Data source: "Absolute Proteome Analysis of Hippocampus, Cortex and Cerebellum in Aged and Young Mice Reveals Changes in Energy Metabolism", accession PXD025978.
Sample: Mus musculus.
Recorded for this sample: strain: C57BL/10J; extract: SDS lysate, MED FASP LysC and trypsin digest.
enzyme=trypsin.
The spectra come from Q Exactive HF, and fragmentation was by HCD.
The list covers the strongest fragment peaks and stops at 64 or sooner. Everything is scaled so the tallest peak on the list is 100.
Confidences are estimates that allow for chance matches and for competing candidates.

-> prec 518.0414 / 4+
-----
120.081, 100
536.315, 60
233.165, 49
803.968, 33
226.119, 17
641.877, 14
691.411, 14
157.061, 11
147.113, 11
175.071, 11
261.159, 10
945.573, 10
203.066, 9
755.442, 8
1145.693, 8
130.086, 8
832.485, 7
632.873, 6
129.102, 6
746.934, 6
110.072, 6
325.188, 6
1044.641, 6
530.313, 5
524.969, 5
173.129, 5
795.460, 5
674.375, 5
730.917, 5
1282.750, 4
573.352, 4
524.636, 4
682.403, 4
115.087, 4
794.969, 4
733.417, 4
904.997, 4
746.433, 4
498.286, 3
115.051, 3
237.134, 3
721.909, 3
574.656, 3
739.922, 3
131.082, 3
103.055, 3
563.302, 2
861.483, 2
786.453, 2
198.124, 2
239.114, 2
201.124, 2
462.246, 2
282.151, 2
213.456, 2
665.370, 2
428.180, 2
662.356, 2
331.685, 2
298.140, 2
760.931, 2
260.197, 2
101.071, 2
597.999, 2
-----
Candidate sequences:
  FLSDPQVHTVLVERSTLK (0.99)
Theoretical neutral mass: 2068.1317 Da
Precursor mass error: +2.3 ppm
Intensity explained: 86%
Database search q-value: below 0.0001
Precursor neutral mass: 2068.136 Da
Residues whose order the peaks leave open: F1-L2, E13-T16
Annotation: {"101.071": "immonium Q", "110.072": "immonium H", "120.081": "immonium F", "129.102": "y1-H2O", "130.086": "y1-NH3", "147.113": "y1", "173.129": "int. LS-CO", "175.071": "int. SD-CO", "198.124": "int. PQ-CO", "201.124": "int. LS", "203.066": "int. SD", "226.119": "int. PQ", "233.165": "a2", "237.134": "int. VH", "239.114": "int. HT", "260.197": "y2", "261.159": "b2", "325.188": "int. PQV", "428.180": "int. SDPQ", "462.246": "int. PQVH", "536.315": "y14+++", "573.352": "y10++", "574.656": "y15+++", "632.873": "y11-H2O++", "641.877": "y11++", "682.403": "y12-H2O++", "691.411": "y12++", "733.417": "y6", "746.433": "y13-H2O++", "746.934": "y13-NH3++", "755.442": "y13++", "794.969": "y14-H2O++", "795.460": "y14-NH3++", "803.968": "y14++", "832.485": "y7", "861.483": "y15++", "904.997": "y16++", "945.573": "y8", "1044.641": "y9", "1145.693": "y10", "1282.750": "y11"}